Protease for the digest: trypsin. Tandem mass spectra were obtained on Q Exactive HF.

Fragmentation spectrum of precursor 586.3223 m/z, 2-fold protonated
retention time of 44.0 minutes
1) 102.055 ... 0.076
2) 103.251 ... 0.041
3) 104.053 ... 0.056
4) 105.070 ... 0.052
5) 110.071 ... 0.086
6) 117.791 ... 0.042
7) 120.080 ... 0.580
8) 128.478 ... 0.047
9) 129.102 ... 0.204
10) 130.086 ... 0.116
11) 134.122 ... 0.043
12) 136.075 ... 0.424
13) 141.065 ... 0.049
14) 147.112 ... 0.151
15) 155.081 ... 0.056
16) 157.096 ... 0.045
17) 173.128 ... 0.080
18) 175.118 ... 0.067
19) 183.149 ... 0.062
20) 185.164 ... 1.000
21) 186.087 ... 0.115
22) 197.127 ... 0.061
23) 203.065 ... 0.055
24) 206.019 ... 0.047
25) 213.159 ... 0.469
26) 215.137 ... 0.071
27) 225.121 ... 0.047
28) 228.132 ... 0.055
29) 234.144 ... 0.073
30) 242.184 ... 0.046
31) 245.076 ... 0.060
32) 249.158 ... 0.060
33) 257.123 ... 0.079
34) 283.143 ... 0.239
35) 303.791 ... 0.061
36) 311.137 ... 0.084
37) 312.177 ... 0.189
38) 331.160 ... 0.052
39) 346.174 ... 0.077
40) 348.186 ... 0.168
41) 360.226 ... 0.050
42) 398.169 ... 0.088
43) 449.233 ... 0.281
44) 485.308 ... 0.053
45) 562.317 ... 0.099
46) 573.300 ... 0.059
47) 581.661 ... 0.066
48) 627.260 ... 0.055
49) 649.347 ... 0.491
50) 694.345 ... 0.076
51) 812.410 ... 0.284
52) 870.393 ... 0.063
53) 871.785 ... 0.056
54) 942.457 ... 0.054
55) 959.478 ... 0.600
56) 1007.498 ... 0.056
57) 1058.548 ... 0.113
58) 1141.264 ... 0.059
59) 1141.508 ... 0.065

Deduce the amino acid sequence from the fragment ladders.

With m/z 586.3223 and charge 2+, the precursor has a neutral mass of 1170.630 Da.

y series, C-terminal residue first, counted from water plus a proton (19.018):
y1 147.112: +128.094 = K
y2 234.144: +87.032 = S
y3 348.186: +114.042 = N
y4 449.233: +101.047 = T
y5 562.317: +113.084 = L/I
y6 649.347: +87.030 = S
y7 812.410: +163.063 = Y
y8 959.478: +147.068 = F
y9 1058.548: +99.070 = V
Between the last y ion and the whole peptide (MH+): 113.09 = L/I

b series, read from the N-terminus, starting from a proton (1.007):
b2 213.159: +212.152 = a gap, perhaps L/I + V
b3 360.226: +147.067 = F

The spectrum matches IVFYSITNSK, whose calculated mass is 1170.628 Da. The masses do not tell L from I, so that choice is not read from the ladders.

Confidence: very high
Labelled peaks:
Imm-F 120.080
y1-H2O 129.102
y1-NH3 130.086
Imm-Y 136.075
y1 147.112
a2 185.164
internal-IT-H2O 197.127
b2 213.159
internal-IT 215.137
y2 234.144
internal-FY-CO 283.143
internal-FY 311.137
y3-NH3 331.160
y3 348.186
b3 360.226
internal-FYS 398.169
y4 449.233
y5 562.317
y6 649.347
y7 812.410
y8-NH3 942.457
y8 959.478
y9 1058.548